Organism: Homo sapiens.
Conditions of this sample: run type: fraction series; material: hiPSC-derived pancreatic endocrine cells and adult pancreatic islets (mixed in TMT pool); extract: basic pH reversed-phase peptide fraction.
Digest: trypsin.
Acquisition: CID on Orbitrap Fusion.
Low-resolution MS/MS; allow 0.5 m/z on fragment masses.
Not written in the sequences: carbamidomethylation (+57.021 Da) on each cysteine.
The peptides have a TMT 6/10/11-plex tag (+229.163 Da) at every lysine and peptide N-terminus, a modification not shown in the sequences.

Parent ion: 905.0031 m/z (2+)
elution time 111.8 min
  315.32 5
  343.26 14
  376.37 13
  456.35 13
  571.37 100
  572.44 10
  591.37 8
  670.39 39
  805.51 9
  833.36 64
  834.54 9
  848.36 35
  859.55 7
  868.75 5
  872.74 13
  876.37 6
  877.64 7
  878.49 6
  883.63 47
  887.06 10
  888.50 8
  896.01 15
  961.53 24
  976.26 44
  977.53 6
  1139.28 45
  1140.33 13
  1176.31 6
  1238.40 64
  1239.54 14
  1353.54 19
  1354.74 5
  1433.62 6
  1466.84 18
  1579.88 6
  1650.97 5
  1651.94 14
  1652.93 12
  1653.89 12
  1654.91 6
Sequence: LLDVYAGPCSQK
Match confidence: confident, 99%
Lower-ranked matches: none in contention
Mods: only the fixed ones; Monoisotopic mass: 1807.9908 Da; Source protein: Dipeptidyl peptidase 4 (DPP4, P27487); Organism: Homo sapiens; Measured neutral mass: 1807.992 Da; Specificity: one end was not made by the enzyme; Stretches of unproven order: A6-G7, P8-C9, S10-Q11
Peak assignments: 376.37 = y1, 591.37 = y3, 848.36 = y5, 976.26 = y7, 1139.28 = y8, 1238.40 = y9, 1353.54 = y10, 1466.84 = y11, 343.26 = b1, 456.35 = b2, 571.37 = b3, 670.39 = b4, 833.36 = b5, 961.53 = b7, 1433.62 = b11, 888.50 = y6-NH3, 315.32 = a1, 805.51 = a5, 876.37 = a6, 896.01 = p-H2O++, 572.44 = b3 iso1, 834.54 = b5 iso1, 1140.33 = y8 iso1, 1239.54 = y9 iso1